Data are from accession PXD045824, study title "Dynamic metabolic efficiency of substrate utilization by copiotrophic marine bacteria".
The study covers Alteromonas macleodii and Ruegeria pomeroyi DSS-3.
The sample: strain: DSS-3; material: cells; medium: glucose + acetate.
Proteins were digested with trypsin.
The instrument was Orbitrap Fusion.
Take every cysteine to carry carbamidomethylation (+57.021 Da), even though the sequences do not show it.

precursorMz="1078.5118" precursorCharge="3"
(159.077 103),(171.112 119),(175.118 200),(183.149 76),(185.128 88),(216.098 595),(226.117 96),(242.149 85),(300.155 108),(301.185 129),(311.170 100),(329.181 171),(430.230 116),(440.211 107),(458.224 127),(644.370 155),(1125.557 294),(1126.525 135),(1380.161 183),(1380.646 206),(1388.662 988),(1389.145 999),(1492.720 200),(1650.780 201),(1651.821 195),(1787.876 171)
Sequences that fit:
1. SAGLEPSDLDYINAHGTSTMADTIELGAVER - high, 90%
Error: -1.8 ppm | Matched intensity: 68% | Bonds covered: 10 of 30 | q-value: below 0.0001 | From protein: 3-oxoacyl-[acyl-carrier-protein] synthase 2 (fabF, Q5LR60) | Observed mass: 3232.514 Da
Peak identities: 159.077 b2 | 171.112 internal GL | 175.118 y1 | 216.098 b3 | 242.149 internal AGL | 300.155 internal GLE | 301.185 a4 | 311.170 b4-H2O | 329.181 b4 | 430.230 a5 | 440.211 b5-H2O | 458.224 b5 | 644.370 y6 | 1380.161 y26-NH3^2 | 1380.646 b27^2 | 1388.662 y26^2 | 1492.720 y14 | 1650.780 y16 | 1787.876 y17